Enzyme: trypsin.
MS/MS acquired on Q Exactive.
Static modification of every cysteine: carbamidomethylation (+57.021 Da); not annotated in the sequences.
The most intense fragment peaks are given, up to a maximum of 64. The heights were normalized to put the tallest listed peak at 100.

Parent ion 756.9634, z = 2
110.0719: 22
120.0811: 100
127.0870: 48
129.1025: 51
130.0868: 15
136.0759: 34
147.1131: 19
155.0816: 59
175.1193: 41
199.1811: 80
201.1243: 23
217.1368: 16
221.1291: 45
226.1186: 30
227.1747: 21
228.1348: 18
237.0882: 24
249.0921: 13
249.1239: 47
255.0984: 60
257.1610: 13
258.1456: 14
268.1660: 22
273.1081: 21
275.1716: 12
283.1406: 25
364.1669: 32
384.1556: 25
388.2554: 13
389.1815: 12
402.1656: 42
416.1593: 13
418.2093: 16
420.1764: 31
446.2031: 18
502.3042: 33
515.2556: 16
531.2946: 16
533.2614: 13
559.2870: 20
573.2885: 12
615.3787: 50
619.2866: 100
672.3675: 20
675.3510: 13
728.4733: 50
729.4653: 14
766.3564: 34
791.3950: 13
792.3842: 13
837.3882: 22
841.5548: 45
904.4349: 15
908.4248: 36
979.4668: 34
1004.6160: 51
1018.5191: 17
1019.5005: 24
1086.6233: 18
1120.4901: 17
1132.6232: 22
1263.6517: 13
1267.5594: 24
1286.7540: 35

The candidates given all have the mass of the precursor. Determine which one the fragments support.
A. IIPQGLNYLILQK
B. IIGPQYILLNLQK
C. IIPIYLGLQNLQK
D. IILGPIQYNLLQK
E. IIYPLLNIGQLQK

(B)
A count of matched b and y ions gives 6 for A, 11 for B, 6 for C, 6 for D and 5 for E.

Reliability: 99%
Fragment annotation: 129.1025 is y1-H2O | 130.0868 is y1-NH3 | 136.0759 is imm. Y | 147.1131 is y1 | 199.1811 is a2 | 227.1747 is b2 | 257.1610 is y2-H2O | 258.1456 is y2-NH3 | 275.1716 is y2 | 283.1406 is internal GPQ | 388.2554 is y3 | 389.1815 is internal PQY | 446.2031 is internal GPQY | 502.3042 is y4 | 615.3787 is y5 | 672.3675 is b6 | 728.4733 is y6 | 841.5548 is y7 | 1004.6160 is y8 | 1286.7540 is y11
Probable co-eluting peptide: GPLLMQDFVFTDEMAHFNR/3 at m/z 756.69, with 155.0816 is b2 | 175.1193 is y1 | 268.1660 is b3 | 573.2885 is y4 | 1120.4901 is y9 | 1267.5594 is y10